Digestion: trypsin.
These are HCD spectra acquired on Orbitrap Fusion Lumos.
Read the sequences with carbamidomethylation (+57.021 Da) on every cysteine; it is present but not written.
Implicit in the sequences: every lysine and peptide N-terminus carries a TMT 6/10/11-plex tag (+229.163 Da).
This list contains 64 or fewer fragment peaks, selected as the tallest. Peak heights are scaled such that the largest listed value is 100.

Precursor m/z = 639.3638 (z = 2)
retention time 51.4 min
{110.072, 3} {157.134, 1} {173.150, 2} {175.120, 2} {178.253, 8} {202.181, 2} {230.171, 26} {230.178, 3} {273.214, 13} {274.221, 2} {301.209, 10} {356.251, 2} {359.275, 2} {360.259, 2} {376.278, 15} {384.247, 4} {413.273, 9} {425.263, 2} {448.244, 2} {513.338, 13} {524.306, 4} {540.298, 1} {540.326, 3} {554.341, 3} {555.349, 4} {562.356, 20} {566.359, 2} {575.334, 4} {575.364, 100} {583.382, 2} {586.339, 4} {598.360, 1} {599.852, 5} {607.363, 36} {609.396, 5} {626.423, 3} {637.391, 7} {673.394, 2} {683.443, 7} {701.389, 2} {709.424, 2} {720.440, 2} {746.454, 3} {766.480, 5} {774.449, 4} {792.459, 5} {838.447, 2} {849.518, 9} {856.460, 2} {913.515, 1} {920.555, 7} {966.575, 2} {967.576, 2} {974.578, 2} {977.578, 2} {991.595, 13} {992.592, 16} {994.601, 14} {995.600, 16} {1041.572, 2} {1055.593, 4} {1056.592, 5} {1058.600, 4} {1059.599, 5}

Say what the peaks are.
110.072 [immonium H], 230.171 [intact tag], 273.214 [a1+], 301.209 [b1+], 376.278 [y1+], 384.247 [b2-CH4SO+], 448.244 [b2+], 513.338 [y2+], 607.363 [precursor-CH4SO++], 609.396 [y3-NH3+], 626.423 [y3+], 683.443 [y4+], 701.389 [b5-CH4SO+], 766.480 [y5-CH4SO+], 838.447 [b6-CH4SO+], 913.515 [y6-CH4SO+]

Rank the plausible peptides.
1. AM[Oxidation]M[Oxidation]GLHK, probability 0.99

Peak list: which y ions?
y1, y2, y3 and y4.